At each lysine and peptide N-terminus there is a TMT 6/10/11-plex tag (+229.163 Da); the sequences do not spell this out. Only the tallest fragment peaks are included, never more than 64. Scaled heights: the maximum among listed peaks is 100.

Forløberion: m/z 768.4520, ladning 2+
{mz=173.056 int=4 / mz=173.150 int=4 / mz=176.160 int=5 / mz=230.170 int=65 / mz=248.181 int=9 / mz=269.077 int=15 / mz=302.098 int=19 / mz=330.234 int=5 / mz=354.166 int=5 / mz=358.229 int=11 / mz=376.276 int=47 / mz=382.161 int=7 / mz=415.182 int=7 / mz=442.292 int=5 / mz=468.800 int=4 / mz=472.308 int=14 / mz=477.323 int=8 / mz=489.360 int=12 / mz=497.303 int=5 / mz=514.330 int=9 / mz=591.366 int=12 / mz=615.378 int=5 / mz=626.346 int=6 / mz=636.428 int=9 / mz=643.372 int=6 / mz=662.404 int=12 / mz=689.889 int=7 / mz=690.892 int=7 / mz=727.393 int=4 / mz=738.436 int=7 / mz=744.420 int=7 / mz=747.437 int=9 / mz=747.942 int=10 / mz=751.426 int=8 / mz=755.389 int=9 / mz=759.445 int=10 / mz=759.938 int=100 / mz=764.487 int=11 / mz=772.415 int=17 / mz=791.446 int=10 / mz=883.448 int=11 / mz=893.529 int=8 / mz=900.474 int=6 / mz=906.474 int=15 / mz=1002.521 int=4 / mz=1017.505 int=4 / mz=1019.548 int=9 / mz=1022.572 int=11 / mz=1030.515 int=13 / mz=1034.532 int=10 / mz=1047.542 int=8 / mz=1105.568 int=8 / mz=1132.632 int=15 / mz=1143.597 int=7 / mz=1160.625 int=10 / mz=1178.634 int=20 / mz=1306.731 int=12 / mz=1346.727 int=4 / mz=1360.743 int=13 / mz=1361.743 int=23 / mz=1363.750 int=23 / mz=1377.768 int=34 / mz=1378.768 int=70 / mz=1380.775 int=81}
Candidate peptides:
- QREEQFLK - 0.99
Mods: only the fixed ones | Molecular formula: C63[13C]8H116N16[15N]2O19 | Matched intensity: 46% | Backbone bonds with an ion: 7 of 7 | Order taken from the database: none
Labelled peaks: 376.28 y1; 489.36 y2; 636.43 y3; 764.49 y4; 893.53 y5; 1022.57 y6; 358.23 b1; 514.33 b2; 643.37 b3; 772.42 b4; 900.47 b5; 1047.54 b6; 1160.63 b7; 497.30 b2-NH3; 626.35 b3-NH3; 755.39 b4-NH3; 883.45 b5-NH3; 1030.52 b6-NH3; 1143.60 b7-NH3; 330.23 a1; 615.38 a3; 744.42 a4; 1019.55 a6; 1132.63 a7; 759.45 parent-H2O++; 759.94 parent-NH3++; 230.17 intact tag

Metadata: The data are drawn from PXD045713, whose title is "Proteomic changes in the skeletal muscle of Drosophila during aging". Organism(s): Drosophila melanogaster. The sample: run type: fraction series; strain: w1118; material: thorax (skeletal muscle), male; mixed conditions: age 1 week and 8 weeks; fraction: 13. The peptides result from digestion with trypsin. Spectra from Orbitrap Fusion, fragmentation method HCD.